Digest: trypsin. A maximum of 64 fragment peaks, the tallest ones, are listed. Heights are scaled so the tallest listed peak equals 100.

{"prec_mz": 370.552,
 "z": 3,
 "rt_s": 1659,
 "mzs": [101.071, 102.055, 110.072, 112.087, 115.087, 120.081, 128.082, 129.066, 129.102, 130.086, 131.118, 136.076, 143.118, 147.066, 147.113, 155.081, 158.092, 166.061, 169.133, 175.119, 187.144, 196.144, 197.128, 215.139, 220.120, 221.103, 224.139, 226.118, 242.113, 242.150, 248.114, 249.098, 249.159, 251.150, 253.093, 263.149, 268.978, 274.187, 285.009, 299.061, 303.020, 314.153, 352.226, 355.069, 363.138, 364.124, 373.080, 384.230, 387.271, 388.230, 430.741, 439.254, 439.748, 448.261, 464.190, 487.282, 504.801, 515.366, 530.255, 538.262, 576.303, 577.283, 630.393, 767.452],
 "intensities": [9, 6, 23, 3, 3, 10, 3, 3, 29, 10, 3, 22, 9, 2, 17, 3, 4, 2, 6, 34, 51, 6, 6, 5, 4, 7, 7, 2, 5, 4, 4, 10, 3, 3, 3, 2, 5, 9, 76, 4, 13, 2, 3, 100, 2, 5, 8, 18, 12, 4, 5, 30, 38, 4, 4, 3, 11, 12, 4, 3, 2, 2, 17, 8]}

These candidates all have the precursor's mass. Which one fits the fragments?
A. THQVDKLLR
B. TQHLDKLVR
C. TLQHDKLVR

Option: C; peptide: TLQHDKLVR. b and y ions with a match: 2 for A, 6 for B and 10 for C.

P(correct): 99%
Ions assigned:
y1 175.119
y2 274.187
y3 387.271
y4 515.366
y5 630.393
y6 767.452
y6²⁺ 384.230
y7²⁺ 448.261
y8²⁺ 504.801
b2 215.139
y1-NH3 158.092
y7-H2O²⁺ 439.254
y7-NH3²⁺ 439.748
b2-H2O 197.128
a2 187.144
immonium Q 101.071
immonium H 110.072
immonium R-NH3 112.087